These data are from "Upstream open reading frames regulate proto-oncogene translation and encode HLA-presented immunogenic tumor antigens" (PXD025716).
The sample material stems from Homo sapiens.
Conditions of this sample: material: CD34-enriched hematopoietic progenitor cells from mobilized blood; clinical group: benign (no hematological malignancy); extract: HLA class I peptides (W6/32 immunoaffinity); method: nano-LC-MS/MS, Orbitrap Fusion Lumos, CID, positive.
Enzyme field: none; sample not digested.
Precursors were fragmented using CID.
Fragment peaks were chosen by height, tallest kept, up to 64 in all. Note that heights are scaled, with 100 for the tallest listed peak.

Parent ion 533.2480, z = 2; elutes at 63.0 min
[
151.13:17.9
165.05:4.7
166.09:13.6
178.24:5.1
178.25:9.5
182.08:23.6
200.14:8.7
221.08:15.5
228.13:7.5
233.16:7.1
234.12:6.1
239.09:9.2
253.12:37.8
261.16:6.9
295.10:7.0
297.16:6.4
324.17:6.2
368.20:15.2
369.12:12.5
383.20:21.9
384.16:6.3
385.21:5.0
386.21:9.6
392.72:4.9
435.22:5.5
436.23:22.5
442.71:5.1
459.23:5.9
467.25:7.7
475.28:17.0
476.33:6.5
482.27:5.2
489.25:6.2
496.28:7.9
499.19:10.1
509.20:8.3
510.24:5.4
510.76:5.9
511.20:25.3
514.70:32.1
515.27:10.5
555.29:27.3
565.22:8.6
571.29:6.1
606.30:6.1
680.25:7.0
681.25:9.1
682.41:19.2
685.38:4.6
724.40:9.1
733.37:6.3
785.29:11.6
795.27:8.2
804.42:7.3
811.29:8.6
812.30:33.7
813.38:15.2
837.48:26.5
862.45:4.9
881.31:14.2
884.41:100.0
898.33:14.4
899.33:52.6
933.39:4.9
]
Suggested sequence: LPTGWEEAY, 90%
PTMs: none | Elemental formula: C50H68N10O16 | Theoretical neutral mass: 1064.4815 Da | Explained intensity: 27% | Bonds covered: 3 of 8 | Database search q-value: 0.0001 | Stretches of unproven order: L1-W5
Matched peaks:
m/z 182.08: y1
m/z 253.12: y2
m/z 511.20: y4
m/z 555.29: b5
m/z 813.38: b7
m/z 884.41: b8
Another precursor seems to contribute: NFDSTDMSF, charge 2, m/z 532.20; its peaks: y1 166.09, y3 384.16, y4 499.19, b5 565.22, b6 680.25, b7 811.29, b8 898.33